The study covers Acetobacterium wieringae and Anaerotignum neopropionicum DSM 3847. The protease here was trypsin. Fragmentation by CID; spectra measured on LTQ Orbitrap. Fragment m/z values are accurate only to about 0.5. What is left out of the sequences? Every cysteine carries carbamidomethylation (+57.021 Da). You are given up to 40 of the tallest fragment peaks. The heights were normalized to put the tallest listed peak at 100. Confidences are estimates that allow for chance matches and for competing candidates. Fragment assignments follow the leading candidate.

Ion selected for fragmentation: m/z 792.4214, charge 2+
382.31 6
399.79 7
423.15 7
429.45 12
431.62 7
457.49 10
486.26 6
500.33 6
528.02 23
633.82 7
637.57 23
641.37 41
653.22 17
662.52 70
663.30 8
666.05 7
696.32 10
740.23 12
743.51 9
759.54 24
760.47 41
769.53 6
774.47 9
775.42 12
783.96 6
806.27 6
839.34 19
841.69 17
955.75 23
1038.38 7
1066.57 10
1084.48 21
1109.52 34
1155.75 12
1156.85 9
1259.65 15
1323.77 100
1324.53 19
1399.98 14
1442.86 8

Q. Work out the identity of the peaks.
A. 457.49 (y5), 641.37 (y7 +IA), 740.23 (y8 +V), 955.75 (y11 +GTG), 1084.48 (y12 +E), 1155.75 (y13 +A), 1323.77 (y15 +PA), 662.52 (y15(2+)), 429.45 (b4), 500.33 (b5 +A), 382.31 (y4-18), 1066.57 (y12-18), 769.53 (b8-18), 1109.52 (b12-18), 1156.85 (y13+i)

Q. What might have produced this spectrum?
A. LM[Oxidation]PAAEGTGVIAGGPAR (almost certain)

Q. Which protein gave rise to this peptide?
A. Small ribosomal subunit protein uS5 (rpsE, A0A136WDA7, Anaerotignum neopropionicum), residues 97 to 113.

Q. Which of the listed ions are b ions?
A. b4 and b5.

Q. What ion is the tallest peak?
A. The m/z 1323.77 peak is y15, meaning the last 15 residues (PAAEGTGVIAGGPAR), charge 1+.

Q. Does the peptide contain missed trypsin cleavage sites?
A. None were missed.